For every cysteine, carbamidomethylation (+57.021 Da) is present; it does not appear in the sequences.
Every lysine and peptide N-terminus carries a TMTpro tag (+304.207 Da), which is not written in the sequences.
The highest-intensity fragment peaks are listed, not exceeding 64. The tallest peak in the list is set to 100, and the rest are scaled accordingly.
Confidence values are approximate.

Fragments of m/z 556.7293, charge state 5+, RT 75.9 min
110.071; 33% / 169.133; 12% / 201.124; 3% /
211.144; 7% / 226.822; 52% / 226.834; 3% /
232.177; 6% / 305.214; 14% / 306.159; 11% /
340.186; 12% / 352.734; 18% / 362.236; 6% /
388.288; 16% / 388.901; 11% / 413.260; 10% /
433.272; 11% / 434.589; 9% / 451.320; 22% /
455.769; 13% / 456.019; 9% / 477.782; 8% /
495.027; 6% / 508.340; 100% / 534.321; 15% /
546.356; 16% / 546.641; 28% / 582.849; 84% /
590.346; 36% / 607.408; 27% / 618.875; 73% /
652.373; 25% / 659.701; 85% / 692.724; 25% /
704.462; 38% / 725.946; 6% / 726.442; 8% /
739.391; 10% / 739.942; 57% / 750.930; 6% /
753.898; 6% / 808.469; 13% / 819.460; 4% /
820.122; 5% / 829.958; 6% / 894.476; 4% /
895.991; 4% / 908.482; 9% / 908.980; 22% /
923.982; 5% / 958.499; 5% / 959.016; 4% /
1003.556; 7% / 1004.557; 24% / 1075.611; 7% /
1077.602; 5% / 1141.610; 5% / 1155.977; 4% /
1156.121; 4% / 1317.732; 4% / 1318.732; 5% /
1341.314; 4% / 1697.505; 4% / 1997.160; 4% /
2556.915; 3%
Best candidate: GLDVKDLEHPIEVPVGK, carrying a sodium ion in place of a proton (+21.982 Da) at an undetermined site - high, 90%
Peaks accounted for:
m/z 451.320: y1
m/z 508.340: y2
m/z 607.408: y3
m/z 704.462: y4
m/z 352.734: y4++
m/z 477.782: y6++
m/z 534.321: y7++
m/z 582.849: y8++
m/z 434.589: y9+++
m/z 829.958: y12++
m/z 362.236: b1
m/z 590.346: b3
m/z 618.875: b6++
m/z 739.942: b8++
m/z 808.469: b9++
m/z 659.701: b12+++
m/z 692.724: b13+++
m/z 211.144: PI internal
m/z 110.071: immonium H
m/z 305.214: cleaved tag

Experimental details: Digestion protease: trypsin. The spectra were recorded on Orbitrap Fusion Lumos.